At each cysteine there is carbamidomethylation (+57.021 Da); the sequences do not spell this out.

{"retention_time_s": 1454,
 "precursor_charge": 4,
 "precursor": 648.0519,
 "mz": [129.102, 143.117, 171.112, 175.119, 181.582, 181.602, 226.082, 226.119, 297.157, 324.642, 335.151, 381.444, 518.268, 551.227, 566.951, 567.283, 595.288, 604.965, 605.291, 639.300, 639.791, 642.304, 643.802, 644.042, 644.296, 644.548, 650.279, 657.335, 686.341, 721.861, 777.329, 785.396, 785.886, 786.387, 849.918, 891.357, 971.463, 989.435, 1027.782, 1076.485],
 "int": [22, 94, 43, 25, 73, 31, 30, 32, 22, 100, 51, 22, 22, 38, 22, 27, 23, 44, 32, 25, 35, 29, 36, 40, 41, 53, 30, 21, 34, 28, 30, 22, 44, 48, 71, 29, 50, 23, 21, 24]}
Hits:
#1 AVASTVHNTHQPQAQQNEPSECR | very likely
PTMs: only the fixed ones | Mass error: -0.0 ppm | Intensity explained: 58% | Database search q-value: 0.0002 | Protein match: Papilin (PAPLN, O95428) | Position in protein: 698-720 | Taxon: Homo sapiens | Precursor neutral mass: 2588.178 Da
Interpreted peaks:
143.117 a2
171.112 b2
175.119 y1
226.119 int QP
297.157 int PQA
324.642 y5++
335.151 y2
551.227 y4
566.951 b16+++
567.283 b16+++ 13C
604.965 b17+++
643.802 prec-NH3++++
686.341 b13++
721.861 b14++
777.329 y6
785.886 b15++
786.387 b15++ 13C
849.918 b16++
891.357 y7
971.463 b18++

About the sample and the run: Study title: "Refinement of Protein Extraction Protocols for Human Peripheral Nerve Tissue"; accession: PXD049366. Taxon: Homo sapiens. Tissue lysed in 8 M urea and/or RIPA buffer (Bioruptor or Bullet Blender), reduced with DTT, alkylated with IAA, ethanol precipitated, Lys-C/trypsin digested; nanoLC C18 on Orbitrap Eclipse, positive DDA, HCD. Sample details: material: sural nerve tissue, fresh frozen; extract: RIPA buffer, Bullet Blender. Enzymatic digestion was performed using trypsin. Measured on Orbitrap Eclipse (HCD).